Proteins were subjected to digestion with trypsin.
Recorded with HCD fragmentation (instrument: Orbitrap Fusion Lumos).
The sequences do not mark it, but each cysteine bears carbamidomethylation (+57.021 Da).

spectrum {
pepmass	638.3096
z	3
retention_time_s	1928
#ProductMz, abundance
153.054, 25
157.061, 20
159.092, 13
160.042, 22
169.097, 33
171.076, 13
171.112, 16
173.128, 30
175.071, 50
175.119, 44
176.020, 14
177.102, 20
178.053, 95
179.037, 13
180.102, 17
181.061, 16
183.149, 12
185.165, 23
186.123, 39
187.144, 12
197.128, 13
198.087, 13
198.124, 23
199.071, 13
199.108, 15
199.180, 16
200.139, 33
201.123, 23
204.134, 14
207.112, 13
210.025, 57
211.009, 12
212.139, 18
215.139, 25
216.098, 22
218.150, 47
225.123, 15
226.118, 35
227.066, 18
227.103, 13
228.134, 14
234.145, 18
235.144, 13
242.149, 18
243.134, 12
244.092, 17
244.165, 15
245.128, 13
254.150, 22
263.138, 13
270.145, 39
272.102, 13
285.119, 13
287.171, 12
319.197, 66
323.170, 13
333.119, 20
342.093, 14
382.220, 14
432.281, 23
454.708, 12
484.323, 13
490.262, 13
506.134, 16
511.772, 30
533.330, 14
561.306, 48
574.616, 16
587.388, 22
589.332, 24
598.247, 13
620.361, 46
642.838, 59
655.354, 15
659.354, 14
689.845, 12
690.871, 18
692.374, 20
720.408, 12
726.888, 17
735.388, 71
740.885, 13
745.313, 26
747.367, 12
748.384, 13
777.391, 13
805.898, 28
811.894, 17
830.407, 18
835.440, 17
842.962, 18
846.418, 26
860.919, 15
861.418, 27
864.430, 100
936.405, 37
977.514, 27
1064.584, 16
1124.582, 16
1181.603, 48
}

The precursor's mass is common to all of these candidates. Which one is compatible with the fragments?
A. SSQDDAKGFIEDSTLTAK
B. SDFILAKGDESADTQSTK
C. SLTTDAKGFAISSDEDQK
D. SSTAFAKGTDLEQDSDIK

A, that is, SSQDDAKGFIEDSTLTAK. Number of matched b and y ions: 16 for A, 0 for B, 1 for C and 1 for D.

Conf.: 0.99
What each peak is: b2-H2O = 157.061, b2 = 175.071, y2-H2O = 200.139, y2-NH3 = 201.123, y2 = 218.150, b3-H2O = 285.119, y3 = 319.197, y4 = 432.281, y5 = 533.330, y6 = 620.361, y12 2+ = 655.354, y13 2+ = 690.871, y7 = 735.388, y14 2+ = 748.384, y15 2+ = 805.898, y8-H2O = 846.418, y16-H2O 2+ = 860.919, y16-NH3 2+ = 861.418, y8 = 864.430, b9 = 936.405, y9 = 977.514, y10 = 1124.582, y11 = 1181.603